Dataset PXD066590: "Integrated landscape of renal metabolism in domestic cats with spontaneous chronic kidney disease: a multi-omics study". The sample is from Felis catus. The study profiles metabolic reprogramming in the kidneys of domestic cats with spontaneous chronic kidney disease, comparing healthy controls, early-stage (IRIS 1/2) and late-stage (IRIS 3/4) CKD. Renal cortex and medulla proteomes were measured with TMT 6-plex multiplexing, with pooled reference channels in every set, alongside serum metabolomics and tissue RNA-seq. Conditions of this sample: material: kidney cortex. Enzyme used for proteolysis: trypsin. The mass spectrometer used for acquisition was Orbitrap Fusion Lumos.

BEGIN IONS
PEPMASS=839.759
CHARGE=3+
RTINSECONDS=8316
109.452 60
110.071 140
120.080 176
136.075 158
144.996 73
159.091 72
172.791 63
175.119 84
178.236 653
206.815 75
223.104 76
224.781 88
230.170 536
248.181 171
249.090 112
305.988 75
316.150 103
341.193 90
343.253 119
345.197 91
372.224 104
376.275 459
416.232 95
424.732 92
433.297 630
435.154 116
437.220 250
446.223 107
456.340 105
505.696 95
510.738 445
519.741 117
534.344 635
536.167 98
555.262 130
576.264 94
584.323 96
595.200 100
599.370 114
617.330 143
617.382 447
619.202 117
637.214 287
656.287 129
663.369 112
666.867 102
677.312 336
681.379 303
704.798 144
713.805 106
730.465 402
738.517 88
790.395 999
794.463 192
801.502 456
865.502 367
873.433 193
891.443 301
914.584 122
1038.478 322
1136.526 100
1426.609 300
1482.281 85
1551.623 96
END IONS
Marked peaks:
376.275,y1
433.297,y2
534.344,y3
681.379,y4
341.193,y4++
794.463,y5
865.502,y6
416.232,b2
576.264,b3
677.312,b4
790.395,b5
891.443,b6
1038.478,b7
1426.609,b11
617.382,y4-CH4SO
663.369,y4-H2O
730.465,y5-CH4SO
801.502,y6-CH4SO
914.584,y7-CH4SO
873.433,b6-H2O
249.090,int(TM(+15.99))
316.150,int(SDL)
435.154,int(TM(+15.99)AD)
230.170,tag ion
Sequences that fit: {"(+229.16)-ADC(+57.02)TITM(+15.99)ADSDLLALM(+15.99)TGK(+229.16)": "confident"}
PTMs: a TMT 6/10/11-plex tag on the N-terminus, carbamidomethylation on C3, oxidation on M7, oxidation on M16 and a TMT 6/10/11-plex tag on K19
Chemical formula: C99[13C]8H183N23[15N]2O37S3
Calculated monoisotopic mass: 2516.2578 Da
Share of listed intensity explained: 59%
Bonds covered: 13 of 18
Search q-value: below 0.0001
Protein's organism: Felis catus
Observed mass: 2516.255 Da
Stretches of unproven order: A1-D2, A8-D11